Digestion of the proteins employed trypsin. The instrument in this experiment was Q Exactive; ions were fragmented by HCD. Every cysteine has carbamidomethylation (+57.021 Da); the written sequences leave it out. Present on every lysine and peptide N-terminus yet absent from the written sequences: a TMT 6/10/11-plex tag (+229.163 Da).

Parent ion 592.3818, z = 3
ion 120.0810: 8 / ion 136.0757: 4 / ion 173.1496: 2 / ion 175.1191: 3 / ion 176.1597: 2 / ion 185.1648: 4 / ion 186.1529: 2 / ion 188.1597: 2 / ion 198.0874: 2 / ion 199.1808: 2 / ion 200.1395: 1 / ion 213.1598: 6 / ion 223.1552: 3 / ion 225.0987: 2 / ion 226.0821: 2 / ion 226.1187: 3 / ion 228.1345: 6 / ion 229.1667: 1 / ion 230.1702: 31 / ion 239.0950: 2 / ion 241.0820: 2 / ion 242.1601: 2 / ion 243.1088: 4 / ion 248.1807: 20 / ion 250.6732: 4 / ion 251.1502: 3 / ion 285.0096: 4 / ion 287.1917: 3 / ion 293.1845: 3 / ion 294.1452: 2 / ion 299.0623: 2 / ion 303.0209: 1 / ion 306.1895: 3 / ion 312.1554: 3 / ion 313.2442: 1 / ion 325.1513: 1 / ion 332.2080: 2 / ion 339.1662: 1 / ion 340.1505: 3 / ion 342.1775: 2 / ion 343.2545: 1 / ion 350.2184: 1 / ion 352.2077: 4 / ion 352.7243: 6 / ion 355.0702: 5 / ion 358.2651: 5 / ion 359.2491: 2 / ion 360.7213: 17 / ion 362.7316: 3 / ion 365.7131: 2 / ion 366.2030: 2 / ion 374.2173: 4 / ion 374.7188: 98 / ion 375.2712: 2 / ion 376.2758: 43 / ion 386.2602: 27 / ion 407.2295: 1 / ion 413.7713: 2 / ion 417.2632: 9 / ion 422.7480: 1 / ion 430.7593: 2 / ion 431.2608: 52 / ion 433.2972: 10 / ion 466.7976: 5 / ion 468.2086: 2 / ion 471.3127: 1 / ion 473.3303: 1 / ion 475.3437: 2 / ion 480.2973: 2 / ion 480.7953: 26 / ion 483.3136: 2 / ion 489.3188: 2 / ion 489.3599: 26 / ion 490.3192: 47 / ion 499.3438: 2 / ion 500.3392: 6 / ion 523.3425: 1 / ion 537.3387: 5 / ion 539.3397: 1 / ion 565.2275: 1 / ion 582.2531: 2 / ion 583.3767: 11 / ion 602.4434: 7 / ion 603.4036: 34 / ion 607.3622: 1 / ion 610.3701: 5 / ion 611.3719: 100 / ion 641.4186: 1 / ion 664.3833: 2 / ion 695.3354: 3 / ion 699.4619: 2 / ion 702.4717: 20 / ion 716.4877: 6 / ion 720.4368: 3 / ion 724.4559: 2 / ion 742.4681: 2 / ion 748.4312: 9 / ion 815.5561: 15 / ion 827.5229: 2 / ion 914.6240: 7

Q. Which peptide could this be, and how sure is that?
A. GVPQHLVLVLGGK - 0.99

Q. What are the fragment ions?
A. 185.1648 = internal-LV-CO, 213.1598 = internal-LV, 223.1552 = internal-HL-CO, 226.1187 = internal-PQ, 228.1345 = internal-LGG, 230.1702 = tag ion, 251.1502 = internal-HL, 287.1917 = b1, 350.2184 = internal-HLV, 358.2651 = a2, 359.2491 = y1-NH3, 365.7131 = b5-H2O++, 366.2030 = b5-NH3++, 374.7188 = b5++, 376.2758 = y1, 386.2602 = b2, 422.7480 = b6-NH3++, 431.2608 = b6++, 433.2972 = y2, 480.7953 = b7++, 483.3136 = b3, 490.3192 = y3, 537.3387 = b8++, 583.3767 = a4, 603.4036 = y4, 611.3719 = b4, 702.4717 = y5, 720.4368 = a5, 748.4312 = b5, 815.5561 = y6, 914.6240 = y7